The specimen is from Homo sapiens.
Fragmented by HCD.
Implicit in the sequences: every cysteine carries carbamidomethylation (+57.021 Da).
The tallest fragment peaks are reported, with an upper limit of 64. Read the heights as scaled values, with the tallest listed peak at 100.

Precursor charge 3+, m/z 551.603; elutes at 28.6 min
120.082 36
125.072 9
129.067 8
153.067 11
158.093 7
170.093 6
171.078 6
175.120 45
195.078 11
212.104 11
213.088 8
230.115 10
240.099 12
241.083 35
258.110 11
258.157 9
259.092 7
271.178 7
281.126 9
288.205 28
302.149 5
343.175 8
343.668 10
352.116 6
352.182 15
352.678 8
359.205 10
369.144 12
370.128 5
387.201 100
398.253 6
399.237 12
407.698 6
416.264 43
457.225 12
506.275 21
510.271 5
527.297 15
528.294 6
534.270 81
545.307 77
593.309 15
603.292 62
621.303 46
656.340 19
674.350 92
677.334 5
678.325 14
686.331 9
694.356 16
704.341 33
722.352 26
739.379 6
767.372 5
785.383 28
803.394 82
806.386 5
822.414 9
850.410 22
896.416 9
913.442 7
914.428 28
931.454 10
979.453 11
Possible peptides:
  RTEFSTQEEEQLR (almost certain)
Formula: C68H109N21O27; Explained intensity: 85%; Protein: Phytanoyl-CoA dioxygenase domain-containing protein 1 (PHYHD1, Q5SRE7); Protein's organism: Homo sapiens; Measured neutral mass: 1651.787 Da; Order not shown by the fragments: R1-T2
Assignments:
120.082,immonium F
158.093,y1-NH3
175.120,y1
212.104,int TQ-H2O
230.115,int TQ
240.099,int QE-H2O
241.083,int EE-H2O
258.110,int QE
258.157,b2
259.092,int EE
271.178,y2-NH3
288.205,y2
302.149,b5-H2O 2+
352.678,b6-H2O 2+
359.205,a3
387.201,b3
398.253,y3-H2O
399.237,y3-NH3
416.264,y3
457.225,y7-H2O 2+
506.275,a4
527.297,y4-H2O
534.270,b4
545.307,y4
593.309,a5
603.292,b5-H2O
621.303,b5
656.340,y5-H2O
674.350,y5
694.356,a6
704.341,b6-H2O
722.352,b6
785.383,y6-H2O
803.394,y6
822.414,a7
850.410,b7
913.442,y7-H2O
914.428,y7-NH3
931.454,y7
979.453,b8